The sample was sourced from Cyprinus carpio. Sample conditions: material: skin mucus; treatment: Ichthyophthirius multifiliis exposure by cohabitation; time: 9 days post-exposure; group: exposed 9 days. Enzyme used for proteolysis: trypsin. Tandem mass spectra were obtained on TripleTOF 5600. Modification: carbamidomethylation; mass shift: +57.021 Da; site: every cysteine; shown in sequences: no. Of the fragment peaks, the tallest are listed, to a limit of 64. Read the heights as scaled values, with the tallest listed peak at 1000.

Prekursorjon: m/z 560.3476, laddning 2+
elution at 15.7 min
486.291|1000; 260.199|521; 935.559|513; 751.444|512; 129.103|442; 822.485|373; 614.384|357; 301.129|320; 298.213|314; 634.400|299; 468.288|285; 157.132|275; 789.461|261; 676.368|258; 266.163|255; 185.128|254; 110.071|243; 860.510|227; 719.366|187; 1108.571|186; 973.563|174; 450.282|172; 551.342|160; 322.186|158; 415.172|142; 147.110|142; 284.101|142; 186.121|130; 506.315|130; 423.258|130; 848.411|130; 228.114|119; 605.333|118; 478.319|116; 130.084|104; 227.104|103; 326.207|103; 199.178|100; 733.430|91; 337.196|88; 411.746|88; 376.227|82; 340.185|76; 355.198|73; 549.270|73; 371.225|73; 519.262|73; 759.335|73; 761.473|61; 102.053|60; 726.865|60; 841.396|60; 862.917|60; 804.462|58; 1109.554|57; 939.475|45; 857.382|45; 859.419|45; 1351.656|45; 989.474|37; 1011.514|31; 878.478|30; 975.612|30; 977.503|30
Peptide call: AILAHKPEIK
Estimated probability: 99%
Mods: none; Elemental formula: C52H90N14O13; Calculated mass: 1118.6812 Da; Mass error: -0.5 ppm; Backbone bonds with an ion: 7 of 9; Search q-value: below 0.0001; Precursor neutral mass: 1118.681 Da
Fragment annotation:
- 110.071: imm. H
- 129.103: y1-H2O
- 130.084: y1-NH3
- 147.110: y1
- 157.132: a2
- 185.128: b2
- 227.104: PE internal
- 260.199: y2
- 266.163: HK internal
- 298.213: b3
- 322.186: LAH internal
- 337.196: AHK internal
- 340.185: PEI internal
- 355.198: KPE internal
- 371.225: y3-H2O
- 376.227: y6++
- 411.746: y7++
- 450.282: LAHK internal
- 468.288: y8++
- 486.291: y4
- 506.315: b5
- 551.342: precursor-H2O++
- 614.384: y5
- 634.400: b6
- 733.430: y6-H2O
- 751.444: y6
- 804.462: y7-H2O
- 822.485: y7
- 860.510: b8
- 935.559: y8